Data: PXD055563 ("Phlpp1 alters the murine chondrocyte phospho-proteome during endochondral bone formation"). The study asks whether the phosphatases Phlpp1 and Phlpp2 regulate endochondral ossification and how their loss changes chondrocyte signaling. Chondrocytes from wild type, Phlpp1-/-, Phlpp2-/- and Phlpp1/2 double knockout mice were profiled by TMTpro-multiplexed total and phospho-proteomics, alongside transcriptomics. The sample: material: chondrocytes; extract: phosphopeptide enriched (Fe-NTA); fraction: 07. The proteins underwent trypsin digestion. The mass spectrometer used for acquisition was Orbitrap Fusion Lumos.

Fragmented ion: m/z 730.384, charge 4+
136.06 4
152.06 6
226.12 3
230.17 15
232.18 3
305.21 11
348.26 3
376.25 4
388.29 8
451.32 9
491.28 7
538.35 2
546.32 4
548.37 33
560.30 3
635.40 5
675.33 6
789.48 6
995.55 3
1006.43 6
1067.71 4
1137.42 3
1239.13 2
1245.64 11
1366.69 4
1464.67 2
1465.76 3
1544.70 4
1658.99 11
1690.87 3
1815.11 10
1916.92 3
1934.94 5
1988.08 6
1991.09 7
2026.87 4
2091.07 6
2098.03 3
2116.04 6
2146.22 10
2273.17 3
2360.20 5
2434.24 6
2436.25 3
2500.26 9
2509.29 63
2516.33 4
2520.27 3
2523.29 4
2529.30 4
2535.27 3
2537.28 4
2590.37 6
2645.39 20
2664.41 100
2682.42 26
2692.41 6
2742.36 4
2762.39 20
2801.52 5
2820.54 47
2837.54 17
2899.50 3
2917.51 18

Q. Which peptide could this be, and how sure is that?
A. {"[TMTpro]-ADS[Phospho]DSEDK[TMTpro]GEESK[TMTpro]PK[TMTpro]": 0.90, "[TMTpro]-ADSDS[Phospho]EDK[TMTpro]GEESK[TMTpro]PK[TMTpro]": 0.10}
Same sequence; the site is what is uncertain.

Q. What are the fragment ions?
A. 451.32 [y1], 548.37 [y2], 1067.71 [y4], 1815.11 [y8], 2146.22 [y11], 376.25 [b1], 491.28 [b2], 560.30 [b3-H3PO4], 675.33 [b4-H3PO4], 1006.43 [b7-H3PO4], 2273.17 [b13-H3PO4], 348.26 [a1], 305.21 [intact tag]

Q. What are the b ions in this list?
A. b1 and b2.